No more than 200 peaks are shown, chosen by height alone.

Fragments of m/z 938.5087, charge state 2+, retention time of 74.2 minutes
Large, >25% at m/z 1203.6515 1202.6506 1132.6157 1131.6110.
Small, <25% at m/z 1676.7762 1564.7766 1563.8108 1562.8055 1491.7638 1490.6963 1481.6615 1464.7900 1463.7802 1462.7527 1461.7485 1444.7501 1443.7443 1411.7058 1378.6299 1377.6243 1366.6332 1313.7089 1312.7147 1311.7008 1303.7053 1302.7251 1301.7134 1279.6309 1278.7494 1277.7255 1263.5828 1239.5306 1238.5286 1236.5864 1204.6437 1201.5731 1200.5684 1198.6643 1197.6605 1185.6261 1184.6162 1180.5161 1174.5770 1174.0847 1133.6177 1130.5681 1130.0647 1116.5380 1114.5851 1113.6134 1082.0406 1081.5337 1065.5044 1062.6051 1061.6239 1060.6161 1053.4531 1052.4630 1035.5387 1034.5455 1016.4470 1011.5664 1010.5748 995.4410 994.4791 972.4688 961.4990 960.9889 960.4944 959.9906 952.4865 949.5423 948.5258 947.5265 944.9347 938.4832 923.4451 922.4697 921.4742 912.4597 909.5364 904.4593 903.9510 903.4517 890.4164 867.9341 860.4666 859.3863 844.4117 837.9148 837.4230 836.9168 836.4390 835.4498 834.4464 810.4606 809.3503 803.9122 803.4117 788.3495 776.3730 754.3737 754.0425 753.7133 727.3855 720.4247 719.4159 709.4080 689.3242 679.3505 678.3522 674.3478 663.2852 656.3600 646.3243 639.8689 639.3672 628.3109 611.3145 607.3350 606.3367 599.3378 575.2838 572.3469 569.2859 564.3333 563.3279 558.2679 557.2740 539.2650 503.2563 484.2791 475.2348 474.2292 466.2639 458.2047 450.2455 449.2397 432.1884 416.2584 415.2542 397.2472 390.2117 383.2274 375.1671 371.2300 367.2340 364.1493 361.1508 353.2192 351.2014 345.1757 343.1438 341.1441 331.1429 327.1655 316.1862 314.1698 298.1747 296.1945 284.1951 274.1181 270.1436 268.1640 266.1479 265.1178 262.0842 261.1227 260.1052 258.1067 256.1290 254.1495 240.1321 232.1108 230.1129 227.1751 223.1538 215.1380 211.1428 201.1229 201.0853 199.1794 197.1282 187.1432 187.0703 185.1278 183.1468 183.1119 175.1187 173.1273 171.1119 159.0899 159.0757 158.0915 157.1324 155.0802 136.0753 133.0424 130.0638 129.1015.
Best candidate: VTLTC[Carbamidomethyl]VAPLSGVDFQLR
Assignment confidence: 90%
Modified residues: carbamidomethylation on C5; Elemental formula: C83H138N22O25S; Calculated mass: 1874.9924 Da; Precursor mass error: +5.6 ppm; Backbone bonds with an ion: 11 of 16; From protein: Alpha-1B-glycoprotein (A1BG, P04217); Protein positions: 228-244
Marked peaks: 1131.6110 -> y10+, 1132.6157 -> y10+ iso1, 1202.6506 -> y11+, 1203.6515 -> y11+ iso1, 563.3279 -> y4+, 1301.7134 -> y12+, 834.4464 -> y7+, 921.4742 -> y8+, 1461.7485 -> y13+, 1462.7527 -> y13+ iso1, 1302.7251 -> y12+ iso1, 1133.6177 -> y10+ iso2, 835.4498 -> y7+ iso1, 175.1187 -> y1+, 1563.8108 -> y14+ iso1, 1562.8055 -> y14+, 262.0842 -> internal TC[Carbamidomethyl], 296.1945 -> b3-H2O+, 201.1229 -> b2+, 361.1508 -> internal TC[Carbamidomethyl]V, 215.1380 -> internal TL, 557.2740 -> b5-H2O+, 331.1429 -> internal C[Carbamidomethyl]VA, 1114.5851 -> y10-NH3+, 922.4697 -> y8+ iso1, 564.3333 -> y4+ iso1, 183.1119 -> b2-H2O+, 232.1108 -> internal C[Carbamidomethyl]V-CO, 678.3522 -> y5+, 260.1052 -> internal C[Carbamidomethyl]V, 415.2542 -> b4+, 171.1119 -> internal VA, 173.1273 -> a2+, 187.1432 -> internal TL-CO, 432.1884 -> internal TC[Carbamidomethyl]VA, 197.1282 -> internal TL-H2O, 397.2472 -> b4-H2O+, 298.1747 -> internal PLS, 1443.7443 -> y13-H2O+, 1113.6134 -> y10-H2O+, 268.1640 -> internal VAP, 674.3478 -> b6+, 375.1671 -> internal LTC[Carbamidomethyl], 679.3505 -> y5+ iso1, 575.2838 -> b5+, 1444.7501 -> y13-H2O+ iso1, 727.3855 -> b7-H2O+, 133.0424 -> imm. C(cam), 416.2584 -> b4+ iso1, 343.1438 -> internal TC[Carbamidomethyl]V-H2O, 316.1862 -> internal TLT, 211.1428 -> internal PL, 183.1468 -> internal PL-CO, 158.0915 -> y1-NH3+

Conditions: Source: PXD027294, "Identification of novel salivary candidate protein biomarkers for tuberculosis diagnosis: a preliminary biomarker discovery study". The origin of the sample is Homo sapiens. Recorded for this sample: material: saliva. Protease: trypsin. Spectra were recorded on Q Exactive using HCD fragmentation.